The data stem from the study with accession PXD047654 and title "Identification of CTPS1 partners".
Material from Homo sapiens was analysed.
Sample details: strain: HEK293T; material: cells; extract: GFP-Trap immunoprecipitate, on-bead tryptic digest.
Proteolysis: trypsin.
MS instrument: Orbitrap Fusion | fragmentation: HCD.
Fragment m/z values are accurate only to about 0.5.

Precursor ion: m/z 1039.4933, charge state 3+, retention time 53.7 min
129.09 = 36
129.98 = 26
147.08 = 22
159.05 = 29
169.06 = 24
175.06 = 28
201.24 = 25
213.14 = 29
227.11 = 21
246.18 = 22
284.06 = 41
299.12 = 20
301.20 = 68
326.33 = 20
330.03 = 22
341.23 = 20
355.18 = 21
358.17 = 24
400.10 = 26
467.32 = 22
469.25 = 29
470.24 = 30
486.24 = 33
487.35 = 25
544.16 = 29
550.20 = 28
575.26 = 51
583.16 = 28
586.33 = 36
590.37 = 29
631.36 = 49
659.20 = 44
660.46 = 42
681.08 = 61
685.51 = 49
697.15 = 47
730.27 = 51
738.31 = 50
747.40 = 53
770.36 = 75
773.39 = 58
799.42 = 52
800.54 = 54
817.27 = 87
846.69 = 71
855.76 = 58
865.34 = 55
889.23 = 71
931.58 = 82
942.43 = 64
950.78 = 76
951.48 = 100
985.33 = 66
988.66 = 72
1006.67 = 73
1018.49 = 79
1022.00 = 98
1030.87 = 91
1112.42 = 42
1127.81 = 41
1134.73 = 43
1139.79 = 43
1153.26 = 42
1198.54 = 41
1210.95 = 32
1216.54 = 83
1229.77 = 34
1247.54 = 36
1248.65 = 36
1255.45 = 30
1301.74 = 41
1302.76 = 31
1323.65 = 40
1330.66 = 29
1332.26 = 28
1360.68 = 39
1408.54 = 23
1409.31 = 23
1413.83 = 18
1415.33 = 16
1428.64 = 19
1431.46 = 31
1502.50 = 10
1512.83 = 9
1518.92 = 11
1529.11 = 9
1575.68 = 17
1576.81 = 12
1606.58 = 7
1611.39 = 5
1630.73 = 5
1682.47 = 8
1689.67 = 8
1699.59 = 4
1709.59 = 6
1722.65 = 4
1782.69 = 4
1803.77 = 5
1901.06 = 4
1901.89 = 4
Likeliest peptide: YHGDSVASLGTQPDLGSALYQENYKQM[Oxidation]K
Assignment confidence: very high, 99%
Also possible: none found
Chemical formula: C135H206N36O47S
Mass error: +0.8 ppm
Organism: Homo sapiens
Measured neutral mass: 3115.458 Da
Order not fixed by the main ion series: D4-V6, L9-Q12, Y20-Y24, K25-M27
Peak annotations: 129.09 (y(1)-H2O); 147.08 (y(1)); 301.20 (b(2)); 330.03 (a(3) or b(6)++); 358.17 (b(3)); 550.20 (y(4)); 659.20 (b(6)); 681.08 (y(10)++); 730.27 (b(7)); 817.27 (b(8)); 950.78 (y(16)++); 985.33 (y(27)+++); 1198.54 (b(12)-H2O); 1216.54 (b(12)); 1229.77 (y(22)++); 1247.54 (y(9)); 1360.68 (y(10)); 1408.54 (y(26)++); 1428.64 (b(14)); 1431.46 (y(11)); 1518.92 (y(12)); 1575.68 (y(13)); 1576.81 (y(13) 13C); 1803.77 (y(15)); 1901.06 (y(16)); 1901.89 (y(16) 13C)